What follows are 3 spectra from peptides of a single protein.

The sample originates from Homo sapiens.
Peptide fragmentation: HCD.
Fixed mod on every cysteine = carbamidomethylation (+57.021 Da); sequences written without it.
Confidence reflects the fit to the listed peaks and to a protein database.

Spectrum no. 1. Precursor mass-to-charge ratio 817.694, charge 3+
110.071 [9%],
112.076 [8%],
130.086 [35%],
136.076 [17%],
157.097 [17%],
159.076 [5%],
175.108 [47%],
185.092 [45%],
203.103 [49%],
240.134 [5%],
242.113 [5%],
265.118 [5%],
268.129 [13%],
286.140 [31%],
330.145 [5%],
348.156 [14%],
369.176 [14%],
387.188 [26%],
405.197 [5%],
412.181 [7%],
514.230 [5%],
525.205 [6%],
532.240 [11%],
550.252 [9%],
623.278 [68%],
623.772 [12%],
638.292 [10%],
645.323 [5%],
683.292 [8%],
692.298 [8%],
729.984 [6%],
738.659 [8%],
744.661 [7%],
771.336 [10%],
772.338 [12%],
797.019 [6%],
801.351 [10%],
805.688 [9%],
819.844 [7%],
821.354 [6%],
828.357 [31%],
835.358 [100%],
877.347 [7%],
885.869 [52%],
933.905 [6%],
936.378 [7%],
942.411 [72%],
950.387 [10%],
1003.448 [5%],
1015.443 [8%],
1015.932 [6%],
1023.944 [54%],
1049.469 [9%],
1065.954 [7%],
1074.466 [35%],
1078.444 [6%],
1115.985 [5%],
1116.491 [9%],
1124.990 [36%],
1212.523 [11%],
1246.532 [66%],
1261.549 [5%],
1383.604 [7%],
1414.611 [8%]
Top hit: TTTTYLDNGTHPAQDPDFRGED
Probability: 99%
Matched peaks: 623.278 = y5, 835.358 = y7, 950.387 = y8, 1078.444 = y9, 1246.532 = y11, 623.772 = y11(2+), 1383.604 = y12, 692.298 = y12(2+), 771.336 = y14(2+), 828.357 = y15(2+), 885.869 = y16(2+), 942.411 = y17(2+), 1023.944 = y18(2+), 1074.466 = y19(2+), 1124.990 = y20(2+), 203.103 = b2, 405.197 = b4, 683.292 = y12-18(2+), 819.844 = y15-17(2+), 933.905 = y17-17(2+), 1065.954 = y19-17(2+), 1115.985 = y20-18(2+), 185.092 = b2-18, 286.140 = b3-18, 387.188 = b4-18, 550.252 = b5-18, 175.108 = a2, 159.076 = internal-GT, 265.118 = internal-TY, 412.181 = internal-PAQD, 110.071 = Imm-H, 136.076 = Imm-Y, 1116.491 = y20-18(2+) 13C

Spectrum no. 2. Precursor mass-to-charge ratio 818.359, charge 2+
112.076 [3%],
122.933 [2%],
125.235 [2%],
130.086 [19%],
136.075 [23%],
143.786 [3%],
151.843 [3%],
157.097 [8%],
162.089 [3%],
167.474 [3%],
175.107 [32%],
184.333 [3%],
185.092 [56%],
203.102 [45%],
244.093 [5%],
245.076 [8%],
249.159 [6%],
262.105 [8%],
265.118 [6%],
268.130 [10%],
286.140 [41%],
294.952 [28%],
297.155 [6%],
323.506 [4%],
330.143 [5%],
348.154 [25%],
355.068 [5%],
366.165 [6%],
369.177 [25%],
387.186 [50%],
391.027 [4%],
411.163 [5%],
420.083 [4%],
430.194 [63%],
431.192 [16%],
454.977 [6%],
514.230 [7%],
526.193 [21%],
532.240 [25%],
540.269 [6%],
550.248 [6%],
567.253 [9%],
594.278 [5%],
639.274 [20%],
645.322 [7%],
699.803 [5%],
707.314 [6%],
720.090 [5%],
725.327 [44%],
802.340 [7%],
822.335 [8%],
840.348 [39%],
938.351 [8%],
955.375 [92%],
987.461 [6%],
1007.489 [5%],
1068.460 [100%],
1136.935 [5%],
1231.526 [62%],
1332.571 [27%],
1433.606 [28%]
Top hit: TTTTYLDN(deam)GTHPAQD
Probability: 99%
Matched peaks: 262.105 = y2, 430.194 = y4, 567.253 = y5, 725.327 = y7, 840.348 = y8, 955.375 = y9, 1068.460 = y10, 1231.526 = y11, 1332.571 = y12, 1433.606 = y13, 203.102 = b2, 244.093 = y2-18, 245.076 = y2-17, 707.314 = y7-18, 822.335 = y8-18, 938.351 = y9-17, 185.092 = b2-18, 286.140 = b3-18, 387.186 = b4-18, 550.248 = b5-18, 175.107 = a2, 265.118 = internal-TY, 297.155 = internal-PAQ, 348.154 = internal-TTY-18, 366.165 = internal-TTY, 411.163 = internal-N(deam)GTH, 136.075 = Imm-Y

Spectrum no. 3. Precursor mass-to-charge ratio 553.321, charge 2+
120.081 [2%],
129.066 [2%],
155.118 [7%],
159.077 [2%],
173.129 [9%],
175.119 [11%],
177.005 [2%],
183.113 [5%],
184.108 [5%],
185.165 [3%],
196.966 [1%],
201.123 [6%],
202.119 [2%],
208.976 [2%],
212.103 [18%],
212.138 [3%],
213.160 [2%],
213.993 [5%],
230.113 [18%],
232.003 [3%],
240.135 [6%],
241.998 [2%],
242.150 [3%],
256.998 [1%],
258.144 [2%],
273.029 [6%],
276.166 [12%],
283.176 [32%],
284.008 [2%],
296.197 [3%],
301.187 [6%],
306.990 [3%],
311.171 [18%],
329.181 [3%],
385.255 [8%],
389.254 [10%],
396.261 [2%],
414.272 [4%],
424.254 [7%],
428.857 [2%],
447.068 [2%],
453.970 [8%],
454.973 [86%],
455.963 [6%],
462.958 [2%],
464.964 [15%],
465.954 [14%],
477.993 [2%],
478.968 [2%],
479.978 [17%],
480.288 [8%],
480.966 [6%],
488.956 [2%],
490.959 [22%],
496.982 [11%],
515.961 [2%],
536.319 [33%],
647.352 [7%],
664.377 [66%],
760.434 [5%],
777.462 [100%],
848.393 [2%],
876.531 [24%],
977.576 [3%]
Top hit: AGTVLQFLTR
Probability: 99%
Matched peaks: 175.119 = y1, 276.166 = y2, 389.254 = y3, 536.319 = y4, 664.377 = y5, 777.462 = y6, 876.531 = y7, 977.576 = y8, 129.066 = b2, 230.113 = b3, 329.181 = b4, 647.352 = y5-17, 760.434 = y6-17, 480.288 = y8-18(2+), 212.103 = b3-18, 311.171 = b4-18, 424.254 = b5-18, 202.119 = a3, 301.187 = a4, 159.077 = internal-GT, 173.129 = internal-TV-28, 183.113 = internal-TV-18, 185.165 = internal-VL-28, 201.123 = internal-TV, 213.160 = internal-VL, 240.135 = internal-GTV-18, 242.150 = internal-LQ, 258.144 = internal-GTV, 120.081 = Imm-F

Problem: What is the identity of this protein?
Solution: Voltage-dependent calcium channel beta subunit-associated regulatory protein (CBARP, Q8N350).

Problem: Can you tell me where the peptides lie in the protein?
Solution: TTTTYLDNGTHPAQD (90-104), TTTTYLDNGTHPAQDPDFRGED (90-111), AGTVLQFLTR (284-293).

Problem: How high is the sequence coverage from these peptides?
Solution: They cover 5% of the protein, 32 of its 705 residues.